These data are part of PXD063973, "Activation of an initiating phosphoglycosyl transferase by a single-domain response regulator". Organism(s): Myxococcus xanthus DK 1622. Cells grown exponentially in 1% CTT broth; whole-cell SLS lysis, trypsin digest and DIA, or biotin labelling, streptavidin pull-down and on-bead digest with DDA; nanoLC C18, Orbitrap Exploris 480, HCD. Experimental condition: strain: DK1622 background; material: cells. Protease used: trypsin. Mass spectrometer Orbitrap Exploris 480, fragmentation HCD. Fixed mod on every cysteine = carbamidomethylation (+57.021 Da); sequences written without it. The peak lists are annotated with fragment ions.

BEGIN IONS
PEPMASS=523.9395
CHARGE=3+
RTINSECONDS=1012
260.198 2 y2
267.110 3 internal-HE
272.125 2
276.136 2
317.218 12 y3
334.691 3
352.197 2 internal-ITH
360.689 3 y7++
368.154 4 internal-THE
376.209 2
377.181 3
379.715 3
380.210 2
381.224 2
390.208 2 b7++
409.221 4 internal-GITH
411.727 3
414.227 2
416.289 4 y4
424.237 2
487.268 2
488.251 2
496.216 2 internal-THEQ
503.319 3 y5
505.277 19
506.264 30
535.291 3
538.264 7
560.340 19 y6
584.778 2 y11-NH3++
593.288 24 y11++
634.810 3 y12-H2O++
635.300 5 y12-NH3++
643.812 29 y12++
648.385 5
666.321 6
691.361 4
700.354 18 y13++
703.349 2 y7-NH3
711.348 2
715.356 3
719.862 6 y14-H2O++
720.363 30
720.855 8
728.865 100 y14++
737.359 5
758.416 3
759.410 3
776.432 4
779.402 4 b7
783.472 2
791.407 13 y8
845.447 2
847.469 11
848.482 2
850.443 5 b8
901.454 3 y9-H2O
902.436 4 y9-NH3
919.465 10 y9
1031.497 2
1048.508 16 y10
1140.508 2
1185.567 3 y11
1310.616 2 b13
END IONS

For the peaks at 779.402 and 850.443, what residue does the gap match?
A residue mass of 71.037, that of alanine (A), matches the observed gap of 71.041.

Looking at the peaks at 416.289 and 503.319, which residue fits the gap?
A gap of 87.030 fits serine (S), residue mass 87.032.

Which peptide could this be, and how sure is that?
LGITHEQACGSVGLK
Confidence in the match: high
Likely also present: AEAQLM(ox)LQK, charge 2, m/z 524.28; its peaks: 272.125 is b3; 535.291 is y4; 776.432 is y6; 847.469 is y7